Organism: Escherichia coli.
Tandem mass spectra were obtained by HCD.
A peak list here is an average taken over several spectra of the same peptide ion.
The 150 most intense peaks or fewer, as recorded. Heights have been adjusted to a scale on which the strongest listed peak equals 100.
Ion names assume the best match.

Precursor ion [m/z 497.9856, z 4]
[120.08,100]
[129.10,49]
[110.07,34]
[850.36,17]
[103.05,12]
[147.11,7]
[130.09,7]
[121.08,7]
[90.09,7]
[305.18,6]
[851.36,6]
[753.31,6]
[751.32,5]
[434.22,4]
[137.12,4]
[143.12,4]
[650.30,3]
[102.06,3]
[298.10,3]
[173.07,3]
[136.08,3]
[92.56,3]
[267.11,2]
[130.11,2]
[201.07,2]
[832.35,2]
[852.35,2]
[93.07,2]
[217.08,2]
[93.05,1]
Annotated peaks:
y1: 147.11
y3: 305.18
y4: 434.22
y6: 650.30
y7: 753.31
y8: 850.36
y1-H2O: 129.10
y1-NH3: 130.09
y8-H2O: 832.35
internal-PC-CO: 173.07
internal-PC: 201.07
internal-SE: 217.08
internal-EH: 267.11
internal-HC[Carbamidomethyl]: 298.10
imm(E): 102.06
imm(H): 110.07
imm(F): 120.08
imm(F) M+1: 121.08
y1-H2O M+1: 130.11
y8 M+1: 851.36
y8 M+2: 852.35
Sequence: FPEHC[Carbamidomethyl]GIGIKPCSEEGTK - highly likely
Modified residues: carbamidomethylation on C5
Formula: C85H133N23O28S2
Matched intensity: 87%
From protein: Isocitrate dehydrogenase [NADP] (icd, P08200)
Location: 190-207
Protein's organism: Escherichia coli